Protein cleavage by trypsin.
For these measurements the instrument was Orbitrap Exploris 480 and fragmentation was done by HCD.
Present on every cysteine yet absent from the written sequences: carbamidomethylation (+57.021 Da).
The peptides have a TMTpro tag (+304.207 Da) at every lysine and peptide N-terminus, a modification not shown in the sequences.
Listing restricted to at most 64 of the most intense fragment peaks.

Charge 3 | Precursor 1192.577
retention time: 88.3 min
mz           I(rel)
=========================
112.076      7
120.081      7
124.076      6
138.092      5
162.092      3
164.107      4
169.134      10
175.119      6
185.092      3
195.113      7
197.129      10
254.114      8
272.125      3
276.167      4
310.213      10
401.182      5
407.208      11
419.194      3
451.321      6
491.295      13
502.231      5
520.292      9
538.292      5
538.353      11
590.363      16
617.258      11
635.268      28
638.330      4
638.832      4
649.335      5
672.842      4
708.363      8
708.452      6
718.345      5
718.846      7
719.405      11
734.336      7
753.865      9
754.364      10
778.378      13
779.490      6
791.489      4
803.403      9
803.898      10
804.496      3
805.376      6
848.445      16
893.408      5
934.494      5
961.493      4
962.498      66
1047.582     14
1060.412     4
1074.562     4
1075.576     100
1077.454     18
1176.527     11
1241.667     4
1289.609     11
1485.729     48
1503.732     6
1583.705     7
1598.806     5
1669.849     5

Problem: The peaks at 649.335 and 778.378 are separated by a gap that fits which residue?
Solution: The separation is 129.043, consistent with glutamate (E) at residue mass 129.043.

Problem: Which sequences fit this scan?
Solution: WVEENIPSSFTDVALPVLVDS(+79.97)DEEIMTR (confidence 0.99)

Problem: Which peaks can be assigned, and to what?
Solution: 175.119 (y1+); 276.167 (y2+); 407.208 (y3+); 520.292 (y4+); 649.335 (y5+); 778.378 (y6+); 893.408 (y7+); 1060.412 (y8+); 1583.705 (y13+); 491.295 (b1+); 590.363 (b2+); 719.405 (b3+); 848.445 (b4+); 962.498 (b5+); 1075.576 (b6+); 1077.454 (y9-H3PO4+); 1176.527 (y10-H3PO4+); 1289.609 (y11-H3PO4+); 1485.729 (y13-H3PO4+); 1598.806 (y14-H3PO4+); 1669.849 (y15-H3PO4+); 934.494 (a5+); 1047.582 (a6+); 169.134 (internal PV-CO); 185.092 (internal PS); 197.129 (internal PV); 254.114 (internal PSS-H2O); 272.125 (internal PSS); 310.213 (internal LPV); 419.194 (internal PSSF); 635.268 (internal PSSFTD); 120.081 (immonium F)

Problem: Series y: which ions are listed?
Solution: y1, y2, y3, y4, y5, y6, y7, y8 and y13.

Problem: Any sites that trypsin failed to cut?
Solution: None were missed.

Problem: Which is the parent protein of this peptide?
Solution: Transmembrane protein 87B (TMEM87B, Q96K49), residues 514 to 541.

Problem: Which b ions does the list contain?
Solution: b1, b2, b3, b4, b5 and b6.